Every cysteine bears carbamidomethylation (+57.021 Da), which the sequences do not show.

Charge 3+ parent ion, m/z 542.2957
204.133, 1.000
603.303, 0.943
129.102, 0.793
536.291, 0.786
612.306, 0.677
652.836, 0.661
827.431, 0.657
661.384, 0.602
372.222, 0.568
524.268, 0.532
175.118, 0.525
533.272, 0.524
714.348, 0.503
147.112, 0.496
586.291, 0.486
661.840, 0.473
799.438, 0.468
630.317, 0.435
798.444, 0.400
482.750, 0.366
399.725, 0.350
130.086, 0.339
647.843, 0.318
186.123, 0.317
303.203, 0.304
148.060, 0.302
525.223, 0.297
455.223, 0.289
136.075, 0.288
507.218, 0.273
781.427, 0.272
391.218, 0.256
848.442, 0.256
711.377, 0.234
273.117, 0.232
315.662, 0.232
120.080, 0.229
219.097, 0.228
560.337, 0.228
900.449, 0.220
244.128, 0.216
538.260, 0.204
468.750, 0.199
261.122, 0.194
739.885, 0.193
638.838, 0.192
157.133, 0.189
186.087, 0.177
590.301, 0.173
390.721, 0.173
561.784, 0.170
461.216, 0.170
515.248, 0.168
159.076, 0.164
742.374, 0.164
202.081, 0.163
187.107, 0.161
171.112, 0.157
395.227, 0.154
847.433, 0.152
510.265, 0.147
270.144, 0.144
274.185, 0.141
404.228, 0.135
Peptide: RLSGGDQLHTGTVVGK (0.99)
Modifications: none; Calculated monoisotopic mass: 1623.8693 Da; Matched intensity: 61%; Backbone bonds with an ion: 10 of 15; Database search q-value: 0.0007; Peptide ends: one end was not made by the enzyme; Order not shown by the fragments: R1-D6
Annotated peaks: 147.112 = y1; 204.133 = y2; 303.203 = y3; 560.337 = y6; 661.384 = y7; 798.444 = y8; 399.725 = y8^2+; 586.291 = b6; 714.348 = b7; 827.431 = b8; 482.750 = b9^2+; 533.272 = b10^2+; 561.784 = b11^2+; 612.306 = b12^2+; 661.840 = b13^2+; 711.377 = b14^2+; 739.885 = b15^2+; 129.102 = y1-H2O; 130.086 = y1-NH3; 186.123 = y2-H2O; 187.107 = y2-NH3; 390.721 = y8-H2O^2+; 524.268 = b10-H2O^2+; 603.303 = b12-H2O^2+; 652.836 = b13-H2O^2+; 799.438 = a8; 536.291 = parent-H2O^3+; 159.076 = internal TG; 202.081 = internal SGG

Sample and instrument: Recorded for this sample: organism: Synechococcus; treatment: cyanophage infection. Peptides were generated by digestion with trypsin. Mass spectrometer: Q Exactive. Fragmentation method: HCD.